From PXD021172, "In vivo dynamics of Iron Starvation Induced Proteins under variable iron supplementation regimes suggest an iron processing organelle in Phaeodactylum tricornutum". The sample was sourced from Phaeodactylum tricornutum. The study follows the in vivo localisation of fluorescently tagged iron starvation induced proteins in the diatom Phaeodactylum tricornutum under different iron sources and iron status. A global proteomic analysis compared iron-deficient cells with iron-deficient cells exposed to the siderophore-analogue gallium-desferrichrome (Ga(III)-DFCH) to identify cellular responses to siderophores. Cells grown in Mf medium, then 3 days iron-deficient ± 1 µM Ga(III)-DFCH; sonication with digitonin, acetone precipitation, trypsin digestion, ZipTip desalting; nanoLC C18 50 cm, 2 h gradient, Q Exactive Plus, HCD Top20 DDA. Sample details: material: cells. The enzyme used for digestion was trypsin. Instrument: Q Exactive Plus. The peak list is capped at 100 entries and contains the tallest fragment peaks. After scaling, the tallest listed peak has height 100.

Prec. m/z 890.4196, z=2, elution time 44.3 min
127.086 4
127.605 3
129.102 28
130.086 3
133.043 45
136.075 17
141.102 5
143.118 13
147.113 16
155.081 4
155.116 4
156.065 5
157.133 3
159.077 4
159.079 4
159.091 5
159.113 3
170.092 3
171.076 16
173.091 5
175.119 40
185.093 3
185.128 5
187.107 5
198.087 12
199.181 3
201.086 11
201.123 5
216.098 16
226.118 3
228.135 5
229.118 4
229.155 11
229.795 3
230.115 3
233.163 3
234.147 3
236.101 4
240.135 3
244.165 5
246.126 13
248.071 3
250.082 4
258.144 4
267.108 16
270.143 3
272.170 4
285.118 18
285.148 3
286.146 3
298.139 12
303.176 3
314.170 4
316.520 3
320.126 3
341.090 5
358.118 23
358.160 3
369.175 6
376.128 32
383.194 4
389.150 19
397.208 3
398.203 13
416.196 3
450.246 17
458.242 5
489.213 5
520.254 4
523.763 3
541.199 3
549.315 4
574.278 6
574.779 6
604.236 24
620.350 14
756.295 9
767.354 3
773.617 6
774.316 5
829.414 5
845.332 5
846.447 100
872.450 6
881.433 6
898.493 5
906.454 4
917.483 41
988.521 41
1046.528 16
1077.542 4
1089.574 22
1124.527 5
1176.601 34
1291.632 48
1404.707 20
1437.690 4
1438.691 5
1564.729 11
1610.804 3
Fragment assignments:
133.043	imm. C(cam)
155.081	int. TA-H2O
173.091	int. TA
175.119	y1
198.087	b2-H2O
201.086	int. EA
201.123	int. ID-CO
216.098	b2
229.118	int. ID
240.135	int. AAP
248.071	int. SC[Carbamidomethyl]
298.139	int. APE
303.176	y2
358.118	b3-H2O
369.175	int. AAPE
376.128	b3
389.150	int. C[Carbamidomethyl]ID
397.208	int. PEAV
450.246	y3
489.213	b4
549.315	y4
604.236	b5
620.350	y5
774.316	b7-H2O
829.414	y7-NH3
846.447	y7
917.483	y8
988.521	y9
1089.574	y10
1176.601	y11
1291.632	y12
1404.707	y13
1564.729	y14
Top candidate: [Carbamidomethyl]-ASC[Carbamidomethyl]IDSTAAPEAVFQR
How sure: 70%
Observed mass: 1778.825 Da